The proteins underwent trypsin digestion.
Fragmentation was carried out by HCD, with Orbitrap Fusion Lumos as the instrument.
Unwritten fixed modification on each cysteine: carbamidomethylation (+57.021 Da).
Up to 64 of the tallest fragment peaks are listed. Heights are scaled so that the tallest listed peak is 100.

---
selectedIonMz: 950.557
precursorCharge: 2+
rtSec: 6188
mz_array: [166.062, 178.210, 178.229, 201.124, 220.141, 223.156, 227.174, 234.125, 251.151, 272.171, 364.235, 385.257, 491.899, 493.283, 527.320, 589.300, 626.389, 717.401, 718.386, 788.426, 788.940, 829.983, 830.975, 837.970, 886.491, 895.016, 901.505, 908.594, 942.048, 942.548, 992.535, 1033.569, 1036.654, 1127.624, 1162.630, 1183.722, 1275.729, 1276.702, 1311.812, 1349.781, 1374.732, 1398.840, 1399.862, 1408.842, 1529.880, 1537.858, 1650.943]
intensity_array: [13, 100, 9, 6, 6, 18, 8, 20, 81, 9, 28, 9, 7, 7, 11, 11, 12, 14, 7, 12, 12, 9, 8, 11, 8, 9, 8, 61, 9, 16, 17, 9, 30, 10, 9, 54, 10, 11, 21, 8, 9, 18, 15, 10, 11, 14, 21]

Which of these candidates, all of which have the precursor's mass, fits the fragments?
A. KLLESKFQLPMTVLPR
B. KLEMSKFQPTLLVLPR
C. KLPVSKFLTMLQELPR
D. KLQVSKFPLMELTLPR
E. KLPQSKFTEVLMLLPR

It is B, KLEMSKFQPTLLVLPR. b and y ions matched in the spectrum: 3 for A, 12 for B, 4 for C, 3 for D and 4 for E.

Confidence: 99%
Peak identities: y2 272.17; y3 385.26; y8 908.59; y9 1036.65; y10 1183.72; y11 1311.81; y12 1398.84; y13 1529.88; y14++ 829.98; b5 589.30; b6 717.40; b8 992.54; p-NH3++ 942.05; p-NH3++ 13C 942.55